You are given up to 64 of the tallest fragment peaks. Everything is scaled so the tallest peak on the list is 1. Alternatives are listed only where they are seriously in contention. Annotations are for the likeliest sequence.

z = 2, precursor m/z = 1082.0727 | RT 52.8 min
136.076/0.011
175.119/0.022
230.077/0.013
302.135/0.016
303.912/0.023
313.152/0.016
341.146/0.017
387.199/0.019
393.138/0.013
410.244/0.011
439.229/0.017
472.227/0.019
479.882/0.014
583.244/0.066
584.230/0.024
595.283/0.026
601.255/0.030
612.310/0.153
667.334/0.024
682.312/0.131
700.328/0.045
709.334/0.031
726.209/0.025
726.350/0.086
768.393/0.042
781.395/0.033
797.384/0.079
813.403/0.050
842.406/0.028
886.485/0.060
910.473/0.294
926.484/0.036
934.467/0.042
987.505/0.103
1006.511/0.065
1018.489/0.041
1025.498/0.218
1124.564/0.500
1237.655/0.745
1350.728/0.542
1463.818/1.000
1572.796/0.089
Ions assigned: 175.119 y1, 387.199 y3, 612.310 y6, 726.350 y7, 797.384 y8, 910.473 y9, 1025.498 y10, 1124.564 y11, 1237.655 y12, 1350.728 y13, 1463.818 y14, 601.255 b6, 700.328 b7, 813.403 b8, 926.484 b9, 595.283 y6-NH3, 709.334 y7-NH3, 341.146 b4-H2O, 583.244 b6-H2O, 584.230 b6-NH3, 682.312 b7-H2O
Sequence: ETGAQNVLIIVDLANPGAPDR (99%)
Modifications: none
Molecular formula: C93H155N27O32
Calculated mass: 2162.1331 Da
Precursor error: -1.1 ppm
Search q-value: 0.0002
Measured neutral mass: 2162.131 Da
Residues whose order the peaks leave open: E1-N6, P16-A18, P19-D20

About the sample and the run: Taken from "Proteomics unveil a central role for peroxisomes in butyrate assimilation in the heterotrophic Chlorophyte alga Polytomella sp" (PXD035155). Sample species: Polytomella sp. SAG 198.80. Total cell proteins stacked in 12% SDS-PAGE, in-gel trypsin digestion; nanoLC-MS/MS on Ultimate 3000 RSLCnano with C18 column (80 min gradient) and Q Exactive HF; label-free MS1 quantification. Recorded for this sample: strain: SAG 198.80; material: cells; medium: HAP medium with acetate (1 gC/L); time: exponential growth phase. Protein digestion was performed with trypsin. Instrument = Q Exactive HF.